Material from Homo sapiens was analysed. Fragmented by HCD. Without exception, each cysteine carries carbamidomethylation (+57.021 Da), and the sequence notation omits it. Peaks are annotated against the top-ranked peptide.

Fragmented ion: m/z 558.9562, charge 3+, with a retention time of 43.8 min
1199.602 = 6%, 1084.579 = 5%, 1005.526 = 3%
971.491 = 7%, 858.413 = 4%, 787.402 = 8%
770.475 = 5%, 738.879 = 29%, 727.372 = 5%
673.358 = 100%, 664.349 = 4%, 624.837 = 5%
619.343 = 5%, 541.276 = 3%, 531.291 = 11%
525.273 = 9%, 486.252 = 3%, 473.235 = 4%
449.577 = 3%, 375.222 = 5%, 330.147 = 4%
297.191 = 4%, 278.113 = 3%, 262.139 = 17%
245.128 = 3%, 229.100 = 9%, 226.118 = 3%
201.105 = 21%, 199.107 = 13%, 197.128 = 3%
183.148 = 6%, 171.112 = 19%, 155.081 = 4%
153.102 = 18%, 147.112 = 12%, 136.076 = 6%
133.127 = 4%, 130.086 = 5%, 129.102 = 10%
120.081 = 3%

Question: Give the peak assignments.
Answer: {"F immonium": 120.081, "y1-H2O": 129.102, "y1-NH3": 130.086, "y1": 147.112, "a2": 171.112, "b2": 199.107, "int(PM-CO)": 201.105, "int(PM)": 229.100, "int(PF)": 245.128, "y2": 262.139, "b3": 330.147, "y3": 375.222, "int(PFID)": 473.235, "y14³⁺": 525.273, "y5": 619.343, "y11²⁺": 624.837, "y12-H2O²⁺": 664.349, "y12²⁺": 673.358, "y13²⁺": 738.879, "y14²⁺": 787.402, "y9": 1005.526}

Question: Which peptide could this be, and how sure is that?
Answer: TPMPSRPSTTPFIDK, 99%